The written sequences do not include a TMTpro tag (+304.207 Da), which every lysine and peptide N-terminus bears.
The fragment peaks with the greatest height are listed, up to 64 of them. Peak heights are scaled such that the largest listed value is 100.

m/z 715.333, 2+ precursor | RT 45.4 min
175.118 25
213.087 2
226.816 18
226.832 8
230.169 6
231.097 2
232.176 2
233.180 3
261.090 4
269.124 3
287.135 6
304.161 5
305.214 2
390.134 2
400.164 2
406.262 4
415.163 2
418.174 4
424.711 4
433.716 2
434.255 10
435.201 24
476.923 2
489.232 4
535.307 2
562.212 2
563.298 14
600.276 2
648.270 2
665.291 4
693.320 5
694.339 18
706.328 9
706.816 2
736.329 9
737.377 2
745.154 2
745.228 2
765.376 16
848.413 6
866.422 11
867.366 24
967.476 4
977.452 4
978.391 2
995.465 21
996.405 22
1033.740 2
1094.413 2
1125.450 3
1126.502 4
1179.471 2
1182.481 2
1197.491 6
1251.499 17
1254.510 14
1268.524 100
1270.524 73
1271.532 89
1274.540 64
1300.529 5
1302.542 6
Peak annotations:
175.118 y1 +R
304.161 y2 +E
435.201 y3 +M
665.291 y5 +TE
736.329 y6 +A
867.366 y7 +M
996.405 y8 +E
434.255 b1 +E
563.298 b2 +E
694.339 b3 +M
765.376 b4 +A
866.422 b5 +T
995.465 b6 +E
1126.502 b7 +M
287.135 y2-NH3
418.174 y3-NH3
648.270 y5-NH3
978.391 y8-H2O
848.413 b5-H2O
977.452 b6-H2O
406.262 a1
535.307 a2
737.377 a4
967.476 a6
706.328 precursor-H2O++
706.816 precursor-NH3++
390.134 int EME
305.214 intact tag
Proposed peptide: EEMATEMER (confidence 99%)
Theoretical neutral mass: 1428.6550 Da; Matched intensity: 36%; Backbone bonds with an ion: 8 of 8; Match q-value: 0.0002

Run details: The enzyme used for digestion was trypsin. Mass spectrometer used: Orbitrap Fusion Lumos.